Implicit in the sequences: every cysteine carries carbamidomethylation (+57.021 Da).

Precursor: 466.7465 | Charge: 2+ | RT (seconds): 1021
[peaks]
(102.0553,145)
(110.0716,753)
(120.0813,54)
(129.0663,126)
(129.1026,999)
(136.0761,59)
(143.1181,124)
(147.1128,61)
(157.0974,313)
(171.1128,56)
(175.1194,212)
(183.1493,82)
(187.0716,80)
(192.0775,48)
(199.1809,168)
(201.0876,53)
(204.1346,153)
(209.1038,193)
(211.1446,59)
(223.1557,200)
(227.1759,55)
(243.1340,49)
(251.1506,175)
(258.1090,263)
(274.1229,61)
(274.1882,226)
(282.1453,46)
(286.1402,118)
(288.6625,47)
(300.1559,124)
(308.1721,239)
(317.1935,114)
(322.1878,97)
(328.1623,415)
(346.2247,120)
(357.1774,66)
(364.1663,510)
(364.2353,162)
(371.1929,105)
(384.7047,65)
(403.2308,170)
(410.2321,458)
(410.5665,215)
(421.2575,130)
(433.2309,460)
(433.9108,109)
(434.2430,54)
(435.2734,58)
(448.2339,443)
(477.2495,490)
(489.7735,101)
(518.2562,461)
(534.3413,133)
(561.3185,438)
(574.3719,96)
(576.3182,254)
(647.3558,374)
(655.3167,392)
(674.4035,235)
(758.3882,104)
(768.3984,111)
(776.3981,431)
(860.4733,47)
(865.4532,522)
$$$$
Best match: GVEAVLCGK (very strong, 99%)
Elemental formula: C39H69N11O13S | Theoretical neutral mass: 931.4797 Da | Precursor error: -1.3 ppm | Matched intensity: 32% | Backbone bonds with an ion: 7 of 8 | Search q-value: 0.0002 | From protein: Glyceraldehyde 3-phosphate dehydrogenase (VC_A0843, Q9KLA3) | Protein positions: 63-71 | Protein's organism: Vibrio cholerae | Residues the ladder does not order: G1-V2
Assignments: y1 = 147.1128 | y2 = 204.1346 | y3 = 364.1663 | y4 = 477.2495 | y5 = 576.3182 | y5^2+ = 288.6625 | y6 = 647.3558 | y7 = 776.3981 | b2 = 157.0974 | b3 = 286.1402 | b4 = 357.1774 | y7-18 = 758.3882 | a2 = 129.1026 | internal-VEA-18 = 282.1453 | internal-VEA = 300.1559 | imm E = 102.0553
Likely co-fragmented peptide: VAHIIPLHDEVR, charge 3, m/z 466.93; its peaks: b2 = 171.1128 | y1 = 175.1194 | y2 = 274.1882 | b3 = 308.1721 | y3 = 403.2308 | b4 = 421.2575 | y4 = 518.2562 | b5 = 534.3413 | y5 = 655.3167 | y6 = 768.3984 | y7 = 865.4532

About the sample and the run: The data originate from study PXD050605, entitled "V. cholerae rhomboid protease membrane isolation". The sample is from Vibrio cholerae O1 biovar El Tor str. N16961. Recorded for this sample: strain: N16961; material: membrane fraction; fraction: gel band 10. Peptides were produced with trypsin as the protease. Note that the instrument was Orbitrap Fusion Lumos.